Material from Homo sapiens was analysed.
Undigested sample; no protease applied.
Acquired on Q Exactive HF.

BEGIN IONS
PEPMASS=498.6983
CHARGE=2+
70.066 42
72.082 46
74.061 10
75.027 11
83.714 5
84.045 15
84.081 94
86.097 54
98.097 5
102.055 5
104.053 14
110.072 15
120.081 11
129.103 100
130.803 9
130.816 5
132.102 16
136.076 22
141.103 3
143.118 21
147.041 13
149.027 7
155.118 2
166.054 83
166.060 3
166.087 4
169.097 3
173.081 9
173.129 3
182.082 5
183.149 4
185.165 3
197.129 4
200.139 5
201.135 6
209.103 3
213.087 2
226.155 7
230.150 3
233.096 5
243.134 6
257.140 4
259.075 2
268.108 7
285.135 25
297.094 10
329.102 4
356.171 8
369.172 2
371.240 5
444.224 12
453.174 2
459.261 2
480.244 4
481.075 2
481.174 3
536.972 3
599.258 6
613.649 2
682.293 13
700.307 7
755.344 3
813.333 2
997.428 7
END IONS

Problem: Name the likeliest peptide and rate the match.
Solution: FHAGGETMM(ox) (high, 99%)

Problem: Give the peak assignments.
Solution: {"y1+": 166.054, "y2+": 297.094, "b2+": 285.135, "b3+": 356.171, "b6+": 599.258, "b7+": 700.307, "y2-CH4SO+": 233.096, "b7-H2O+": 682.293, "b8-H2O+": 813.333, "a2+": 257.140, "imm. T": 74.061, "imm. E-H2O": 84.045, "imm. E": 102.055, "imm. M": 104.053, "imm. H": 110.072, "imm. F": 120.081}

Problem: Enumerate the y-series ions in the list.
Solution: y1 and y2.